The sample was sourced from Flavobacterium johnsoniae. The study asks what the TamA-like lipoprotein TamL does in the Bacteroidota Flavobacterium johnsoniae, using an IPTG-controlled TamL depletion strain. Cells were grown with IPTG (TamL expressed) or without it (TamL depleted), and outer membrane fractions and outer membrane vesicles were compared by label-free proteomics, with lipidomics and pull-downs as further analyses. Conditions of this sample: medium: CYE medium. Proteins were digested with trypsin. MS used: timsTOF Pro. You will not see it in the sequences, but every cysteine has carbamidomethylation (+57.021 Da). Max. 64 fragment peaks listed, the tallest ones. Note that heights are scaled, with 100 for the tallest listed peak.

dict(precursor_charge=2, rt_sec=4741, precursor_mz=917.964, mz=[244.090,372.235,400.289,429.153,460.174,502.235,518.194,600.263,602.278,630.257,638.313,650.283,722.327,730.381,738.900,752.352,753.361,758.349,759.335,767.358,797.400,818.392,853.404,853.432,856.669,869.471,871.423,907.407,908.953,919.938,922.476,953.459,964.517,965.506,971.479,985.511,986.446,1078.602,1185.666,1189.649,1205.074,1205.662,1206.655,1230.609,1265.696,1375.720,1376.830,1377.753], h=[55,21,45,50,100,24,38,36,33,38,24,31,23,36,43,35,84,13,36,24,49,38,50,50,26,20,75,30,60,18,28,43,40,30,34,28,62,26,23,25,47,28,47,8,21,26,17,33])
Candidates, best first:
1. DNETGIQIIVNSFDAAK - 0.90
Formula: C79H127N21O29
Backbone bonds with an ion: 7 of 16
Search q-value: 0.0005
Protein: Hypothetical lipoprotein (Fjoh_1435, A5FK08)
Species: Flavobacterium johnsoniae
Precursor neutral mass: 1833.913 Da
Ion assignments:
638.313,y6
752.352,y7
964.517,y9
1205.662,y11
738.900,y14++
460.174,b4
758.349,b7
871.423,b8
730.381,y14-NH3++
853.404,b8-H2O
908.953,prec-H2O++